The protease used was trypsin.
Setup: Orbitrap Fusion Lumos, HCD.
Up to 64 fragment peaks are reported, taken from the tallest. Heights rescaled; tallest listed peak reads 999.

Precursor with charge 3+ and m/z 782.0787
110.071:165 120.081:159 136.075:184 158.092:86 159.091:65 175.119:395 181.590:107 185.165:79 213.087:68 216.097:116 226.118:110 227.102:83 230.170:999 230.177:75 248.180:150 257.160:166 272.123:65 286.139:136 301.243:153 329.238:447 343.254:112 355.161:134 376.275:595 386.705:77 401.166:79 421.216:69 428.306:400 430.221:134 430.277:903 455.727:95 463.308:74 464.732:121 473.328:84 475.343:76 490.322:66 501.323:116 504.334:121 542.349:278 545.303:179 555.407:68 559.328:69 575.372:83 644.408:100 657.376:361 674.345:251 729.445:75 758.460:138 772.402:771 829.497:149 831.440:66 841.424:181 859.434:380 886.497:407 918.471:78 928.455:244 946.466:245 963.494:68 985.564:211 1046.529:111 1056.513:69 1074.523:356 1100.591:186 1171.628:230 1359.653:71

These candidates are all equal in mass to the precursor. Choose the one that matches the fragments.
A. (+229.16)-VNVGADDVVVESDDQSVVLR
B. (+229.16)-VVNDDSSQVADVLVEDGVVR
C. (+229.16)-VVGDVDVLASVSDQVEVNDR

(+229.16)-VVNDDSSQVADVLVEDGVVR, choice B.

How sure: firm
Annotated peaks: 230.170 = whole tag, 430.277 = y4, 772.402 = b5, 329.238 = b1, 886.497 = y8, 428.306 = b2, 175.119 = y1, 859.434 = b6, 657.376 = b4, 1074.523 = b8, 542.349 = b3, 674.345 = y6, 946.466 = b7, 928.455 = b7-H2O, 1171.628 = y11, 985.564 = y9, 1100.591 = y10, 841.424 = b6-H2O, 545.303 = y5, 257.160 = y2-NH3, 301.243 = a1, 286.139 = int(VAD), 216.097 = int(SQ), 1046.529 = a8, 158.092 = y1-NH3, 401.166 = int(VEDG), 918.471 = a7, 1359.653 = b11, 1056.513 = b8-H2O, 831.440 = a6, 272.123 = int(DGV)